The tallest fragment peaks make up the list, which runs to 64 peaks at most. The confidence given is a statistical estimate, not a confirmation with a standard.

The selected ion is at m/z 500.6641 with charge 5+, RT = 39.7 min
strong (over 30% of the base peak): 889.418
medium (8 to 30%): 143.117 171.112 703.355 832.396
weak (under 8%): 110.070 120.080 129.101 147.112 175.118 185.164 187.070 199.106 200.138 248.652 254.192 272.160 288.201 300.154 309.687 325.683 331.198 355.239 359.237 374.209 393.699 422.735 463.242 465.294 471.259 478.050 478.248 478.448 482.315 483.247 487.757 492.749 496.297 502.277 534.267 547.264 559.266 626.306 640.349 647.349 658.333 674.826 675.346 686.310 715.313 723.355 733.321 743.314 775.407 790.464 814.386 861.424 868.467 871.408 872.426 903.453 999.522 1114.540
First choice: LPEGLRPPPPPPHDMGPAFHLAR
Confidence: 0.90
Competing matches: nothing close
Mods: none | Chemical formula: C115H175N33O28S | Calculated monoisotopic mass: 2498.3005 Da | Mass error: -6.5 ppm | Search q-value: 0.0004 | Neutral mass: 2498.284 Da
Annotated peaks: H immonium at 110.070, F immonium at 120.080, y1 at 175.118, y4 2+ at 248.652, y3 at 359.237, y22 5+ at 478.050, y22 5+ iso1 at 478.248, y22 5+ iso2 at 478.448, y4 at 496.297, y15 3+ at 547.264, y11 2+ at 626.306, y12 2+ at 674.826, y13 2+ at 723.355, y8 at 868.467, y9 at 999.522, y10 at 1114.540

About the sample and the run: Biological source: Homo sapiens. Sample conditions: strain: A549; material: cell lysate immunoprecipitate; extract: anti-FLAG immunoprecipitation. Digestion of the proteins employed trypsin. Mass spectrometer Orbitrap Exploris 480, fragmentation HCD.